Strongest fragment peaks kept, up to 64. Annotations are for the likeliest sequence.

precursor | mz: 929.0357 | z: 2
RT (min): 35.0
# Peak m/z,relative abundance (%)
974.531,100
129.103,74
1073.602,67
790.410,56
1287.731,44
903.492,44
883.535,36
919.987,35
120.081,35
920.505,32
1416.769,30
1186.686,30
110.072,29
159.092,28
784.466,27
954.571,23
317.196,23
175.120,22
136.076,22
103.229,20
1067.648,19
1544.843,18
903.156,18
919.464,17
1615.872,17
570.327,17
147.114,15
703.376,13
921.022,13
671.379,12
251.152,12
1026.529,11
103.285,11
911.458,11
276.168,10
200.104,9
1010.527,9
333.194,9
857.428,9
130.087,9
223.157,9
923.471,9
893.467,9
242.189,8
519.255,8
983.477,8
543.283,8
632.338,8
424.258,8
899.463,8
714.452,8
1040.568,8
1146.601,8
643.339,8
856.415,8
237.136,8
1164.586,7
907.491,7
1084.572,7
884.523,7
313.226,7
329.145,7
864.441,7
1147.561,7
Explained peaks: y1 +R = 175.120 | y3 +AA = 317.196 | y5 +SD = 519.255 | y6 +L = 632.338 | y7 +A = 703.376 | y8 +S = 790.410 | y9 +I = 903.492 | y10 +A = 974.531 | y11 +V = 1073.602 | y12 +L = 1186.686 | y13 +T = 1287.731 | y14 +E = 1416.769 | y15 +Q = 1544.843 | y16 +A = 1615.872 | b2 +KL = 242.189 | b3 +A = 313.226 | b5 +QE = 570.327 | b6 +T = 671.379 | b7 +L = 784.466 | b8 +V = 883.535 | b9 +A = 954.571 | b10 +I = 1067.648 | b4-NH3 = 424.258 | precursor-NH3²⁺ = 920.505 | internal AQ = 200.104 | internal AQE = 329.145
Candidate sequences:
1) KLAQETLVAISALSDAAR (99%)
Modified residues: none
Error: +10.8 ppm
Explained intensity: 56%
Source protein: Lon protease (lon, Q72CE6)
Measured neutral mass: 1856.057 Da

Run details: Organisms in this study: Nitratidesulfovibrio vulgaris str. Hildenborough and Methanococcus maripaludis S2. Experimental condition: material: whole cells; medium: CCMA medium, anaerobic, 37 °C; time: stationary phase. Proteins were subjected to digestion with trypsin. The fragmentation method was HCD, and the measurements were made on Orbitrap Exploris 480.